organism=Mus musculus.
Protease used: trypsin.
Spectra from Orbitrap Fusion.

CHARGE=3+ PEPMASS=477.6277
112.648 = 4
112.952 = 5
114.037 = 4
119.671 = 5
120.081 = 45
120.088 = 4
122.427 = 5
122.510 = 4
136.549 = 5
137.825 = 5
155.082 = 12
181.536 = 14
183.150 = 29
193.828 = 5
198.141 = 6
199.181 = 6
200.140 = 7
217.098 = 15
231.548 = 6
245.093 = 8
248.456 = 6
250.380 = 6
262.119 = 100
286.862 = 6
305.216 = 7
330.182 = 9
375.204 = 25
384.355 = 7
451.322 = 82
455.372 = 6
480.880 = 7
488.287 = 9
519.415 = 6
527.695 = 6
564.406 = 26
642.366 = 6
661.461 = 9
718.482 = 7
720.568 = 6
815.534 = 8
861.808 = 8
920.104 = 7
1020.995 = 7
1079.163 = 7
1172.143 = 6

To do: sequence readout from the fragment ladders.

The uncharged mass of the precursor at m/z 477.6277 (3+) is 1429.861 Da.

Reading from the C-terminal end, the y series starts at water plus a proton (19.018):
y1 451.322: +432.304 = K(+304.21)
y2 564.406: +113.084 = L/I
y3 661.461: +97.055 = P
y4 718.482: +57.021 = G
y5 815.534: +97.052 = P
Interval from the last y ion to the full peptide (MH+): 615.33 = an open gap

b ladder, starting at 1.007 for a proton, read from the N-terminus:
b2 262.119: +261.112 = a gap consistent with F + N
b3 375.204: +113.085 = L/I
b4 488.287: +113.083 = L/I

From b 488.287, y 815.534 and the neutral mass: 128.05 = Q

The steps fix [gap 261.112]LLQPGPLK(tmtpro), where a mass stands for residues that they leave open. I and L are not distinguished.

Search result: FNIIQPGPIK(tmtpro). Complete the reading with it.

FN weighs 261.111, for the gap of 261.112.
Calculated mass 1429.862 Da; observed 1429.861 Da.

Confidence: 99%
Fragment assignments:
120.081 immonium F
155.082 internal-PG
245.093 b2-NH3
262.119 b2
305.216 tag ion
375.204 b3
451.322 y1
488.287 b4
564.406 y2
661.461 y3
718.482 y4
815.534 y5